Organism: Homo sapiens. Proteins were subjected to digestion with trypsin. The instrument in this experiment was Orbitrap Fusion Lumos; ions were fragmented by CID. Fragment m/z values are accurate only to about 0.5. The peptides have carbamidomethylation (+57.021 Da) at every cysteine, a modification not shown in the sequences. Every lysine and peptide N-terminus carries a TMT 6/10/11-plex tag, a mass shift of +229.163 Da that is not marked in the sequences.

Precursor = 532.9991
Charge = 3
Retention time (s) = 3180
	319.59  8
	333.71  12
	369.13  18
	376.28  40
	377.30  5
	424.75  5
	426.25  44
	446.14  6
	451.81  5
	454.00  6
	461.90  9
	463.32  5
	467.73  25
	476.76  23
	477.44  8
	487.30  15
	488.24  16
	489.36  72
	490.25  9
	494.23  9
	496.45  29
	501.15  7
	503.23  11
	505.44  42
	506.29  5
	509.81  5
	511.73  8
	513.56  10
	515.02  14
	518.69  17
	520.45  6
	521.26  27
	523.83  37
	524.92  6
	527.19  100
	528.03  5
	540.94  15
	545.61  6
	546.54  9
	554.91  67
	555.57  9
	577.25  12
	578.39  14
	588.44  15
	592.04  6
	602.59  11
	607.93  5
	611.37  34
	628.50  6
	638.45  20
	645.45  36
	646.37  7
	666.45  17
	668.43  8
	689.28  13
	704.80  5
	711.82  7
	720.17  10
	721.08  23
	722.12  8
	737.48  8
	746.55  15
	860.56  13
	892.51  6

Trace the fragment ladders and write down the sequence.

The neutral mass calculated from the precursor m/z 532.9991 and charge 3+ is 1595.975 Da.

y ladder, starting at 19.018 for water plus a proton, read from the C-terminus:
y1 376.28: +357.26 = K(+229.16)
y2 489.36: +113.08 = L/I
y3 588.44: +99.08 = V
y4 645.45: +57.01 = G
y5 746.55: +101.10 = T
y6 860.56: +114.01 = N
From the last y ion to the intact peptide (MH+): 736.42 = an unread stretch

b series, reading in from the N-terminus, initial value a proton (1.007):
b(n) 666.45: +665.44 = an unread stretch
b(n) 737.48: +71.03 = A

Result: (665.44 Da)ANTGVLK, incomplete where a mass is shown. Mass does not tell L from I, so L stands for either.

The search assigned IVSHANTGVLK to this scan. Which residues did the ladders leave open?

Gap 665.44 -> (+229.16)-IVSH (665.406)
The whole peptide comes to 1595.976 Da, against 1595.975 measured.

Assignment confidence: secure
Identified fragments:
* 333.71 = b4++
* 376.28 = y1+
* 377.30 = y1+ isotope
* 426.25 = b6++
* 467.73 = b7-H2O++
* 476.76 = b7++
* 489.36 = y2+
* 490.25 = y2+ isotope
* 496.45 = b8-H2O++
* 505.44 = b8++
* 527.19 = precursor-H2O+++
* 554.91 = b9++
* 578.39 = y9++
* 588.44 = y3+
* 611.37 = b10++
* 638.45 = a4+
* 645.45 = y4+
* 646.37 = y4+ isotope
* 666.45 = b4+
* 737.48 = b5+
* 746.55 = y5+
* 860.56 = y6+